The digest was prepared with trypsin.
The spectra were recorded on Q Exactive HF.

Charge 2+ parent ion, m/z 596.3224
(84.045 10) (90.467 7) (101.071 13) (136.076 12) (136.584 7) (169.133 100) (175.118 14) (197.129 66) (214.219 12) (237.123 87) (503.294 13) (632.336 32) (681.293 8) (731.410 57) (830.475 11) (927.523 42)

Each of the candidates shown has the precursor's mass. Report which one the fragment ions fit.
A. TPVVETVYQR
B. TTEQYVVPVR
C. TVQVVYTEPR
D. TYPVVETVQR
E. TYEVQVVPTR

Chosen: D (TYPVVETVQR). Count the b and y ions that match: 1 for A, 1 for B, 1 for C, 6 for D and 2 for E.

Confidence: 99%
Fragment ions: {"84.045": "Imm-E-H2O", "101.071": "Imm-Q", "136.076": "Imm-Y", "169.133": "int PV-CO", "175.118": "y1", "197.129": "int PV", "237.123": "a2", "503.294": "y4", "632.336": "y5", "731.410": "y6", "830.475": "y7", "927.523": "y8"}